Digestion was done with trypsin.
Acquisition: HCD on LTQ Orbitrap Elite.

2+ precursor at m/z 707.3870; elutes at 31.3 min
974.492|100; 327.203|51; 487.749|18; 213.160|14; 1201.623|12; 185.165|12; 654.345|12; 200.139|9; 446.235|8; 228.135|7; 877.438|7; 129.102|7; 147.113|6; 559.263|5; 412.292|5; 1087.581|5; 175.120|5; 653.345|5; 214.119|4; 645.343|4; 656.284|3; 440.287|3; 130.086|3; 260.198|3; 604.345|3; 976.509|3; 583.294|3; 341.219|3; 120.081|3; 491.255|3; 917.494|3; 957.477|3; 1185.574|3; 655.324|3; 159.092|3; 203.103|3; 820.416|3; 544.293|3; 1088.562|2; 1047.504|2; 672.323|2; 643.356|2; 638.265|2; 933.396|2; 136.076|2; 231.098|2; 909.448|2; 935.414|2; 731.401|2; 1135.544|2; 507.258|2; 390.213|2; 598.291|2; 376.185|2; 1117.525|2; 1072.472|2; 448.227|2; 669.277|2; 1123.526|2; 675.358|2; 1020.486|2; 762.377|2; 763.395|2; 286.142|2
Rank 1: IVNIPGSEITSQR, low; else IVNLPGSEITSQR, low
The I/L forms fit the peaks equally well.
Precursor neutral mass: 1412.759 Da
Ions assigned (first sequence): 175.12 [y1] | 185.17 [a2] | 200.14 [int. NI-CO] | 213.16 [b2] | 214.12 [int. VN] | 228.14 [int. NI] | 327.20 [b3] | 390.21 [y3] | 412.29 [a4] | 440.29 [b4] | 487.75 [y9++] | 491.26 [y4] | 544.29 [y10++] | 604.35 [y5] | 820.42 [y7] | 877.44 [y8] | 957.48 [y9-NH3] | 974.49 [y9] | 1087.58 [y10] | 1201.62 [y11]